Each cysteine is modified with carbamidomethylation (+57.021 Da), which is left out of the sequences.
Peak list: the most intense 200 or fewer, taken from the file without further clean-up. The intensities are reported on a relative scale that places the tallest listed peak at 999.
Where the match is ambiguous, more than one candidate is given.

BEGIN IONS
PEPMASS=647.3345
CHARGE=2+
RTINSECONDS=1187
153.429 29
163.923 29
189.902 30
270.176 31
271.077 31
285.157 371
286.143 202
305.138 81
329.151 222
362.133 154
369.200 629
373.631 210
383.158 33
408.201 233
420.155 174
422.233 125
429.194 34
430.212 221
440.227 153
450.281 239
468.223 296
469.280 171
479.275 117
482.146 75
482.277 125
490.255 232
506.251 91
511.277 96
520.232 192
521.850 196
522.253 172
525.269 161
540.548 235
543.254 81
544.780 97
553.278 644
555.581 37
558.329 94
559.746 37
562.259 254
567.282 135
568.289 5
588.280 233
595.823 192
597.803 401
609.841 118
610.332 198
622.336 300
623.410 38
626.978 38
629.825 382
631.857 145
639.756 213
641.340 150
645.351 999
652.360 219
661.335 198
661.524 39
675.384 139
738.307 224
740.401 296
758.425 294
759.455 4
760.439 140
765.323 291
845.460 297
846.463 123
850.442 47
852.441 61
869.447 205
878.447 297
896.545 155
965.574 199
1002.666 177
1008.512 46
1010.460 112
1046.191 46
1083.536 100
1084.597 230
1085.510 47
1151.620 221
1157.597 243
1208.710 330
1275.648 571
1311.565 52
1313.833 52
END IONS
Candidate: VGEYSLYIGRH
Reliability: secure, 99%
Other candidates: nothing close
Elemental formula: C59H88N16O17; Theoretical neutral mass: 1292.6513 Da; Mass error: +2.4 ppm; Bond coverage: 7 of 10; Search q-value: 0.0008; From protein: Serum amyloid P-component (APCS, P02743); Location: 87-97; Measured neutral mass: 1292.654 Da
Explained peaks:
286.143	b3
369.200	y3
482.277	y4
597.803	y10++
645.351	y5
758.425	y6
845.460	y7
846.463	y7 13C
1008.512	y8

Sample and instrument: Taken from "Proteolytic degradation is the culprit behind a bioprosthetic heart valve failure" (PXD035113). The sample under study is from Homo sapiens. Cleaved with trypsin. The measurements were made on maXis.